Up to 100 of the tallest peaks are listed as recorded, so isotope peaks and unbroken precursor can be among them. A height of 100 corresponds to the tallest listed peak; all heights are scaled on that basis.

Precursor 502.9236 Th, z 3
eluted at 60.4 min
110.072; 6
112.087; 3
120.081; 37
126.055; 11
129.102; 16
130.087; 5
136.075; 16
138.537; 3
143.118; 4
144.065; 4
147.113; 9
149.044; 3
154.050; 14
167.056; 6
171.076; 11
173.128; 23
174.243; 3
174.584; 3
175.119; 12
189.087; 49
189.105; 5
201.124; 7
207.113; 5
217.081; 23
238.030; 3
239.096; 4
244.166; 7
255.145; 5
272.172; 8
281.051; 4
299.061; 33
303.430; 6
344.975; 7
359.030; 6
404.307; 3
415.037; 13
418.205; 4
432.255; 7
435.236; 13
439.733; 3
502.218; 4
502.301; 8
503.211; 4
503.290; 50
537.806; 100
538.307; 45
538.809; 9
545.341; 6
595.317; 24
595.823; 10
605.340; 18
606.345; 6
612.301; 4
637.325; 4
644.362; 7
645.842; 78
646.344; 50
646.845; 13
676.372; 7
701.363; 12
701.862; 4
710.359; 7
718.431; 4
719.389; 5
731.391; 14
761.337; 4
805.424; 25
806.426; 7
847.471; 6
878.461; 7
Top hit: SETDARELGIYPR [firm]
Chemical formula: C64H103N19O23 | Monoisotopic mass: 1505.7474 Da | Error: +1.0 ppm | Share of listed intensity explained: 55% | Bond coverage: 10 of 12 | Protein match: Transcription termination/antitermination protein NusA (nusA, A0ABM5LWM3) | Neutral mass: 1505.749 Da | Residues the ladder does not order: A5-R6, G9-I10
Peak identities:
- immonium R-17, 112.087
- immonium Y, 136.075
- y1, 175.119
- a2, 189.087
- b2, 217.081
- y2-17, 255.145
- y2, 272.172
- y3-17, 418.205
- y3, 435.236
- y9^2+, 537.806
- y9^2+ M+1, 538.307
- y9^2+ M+2, 538.809
- y10^2+, 595.317
- y10^2+ M+1, 595.823
- y5, 605.340
- y5 M+1, 606.345
- y11-17^2+, 637.325
- y11^2+, 645.842
- y11^2+ M+1, 646.344
- y11^2+ M+2, 646.845
- y12-18^2+, 701.363
- y12-18^2+ M+1, 701.862
- y12^2+, 710.359
- y6, 718.431
- y7, 847.471

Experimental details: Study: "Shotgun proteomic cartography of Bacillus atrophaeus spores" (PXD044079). organism=Bacillus atrophaeus ATCC 9372. Conditions of this sample: strain: ATCC 9372; material: spores; extract: SDS-PAGE single band, trypsin digest. Proteins were subjected to digestion with trypsin. What were the spectra measured on? Q Exactive HF.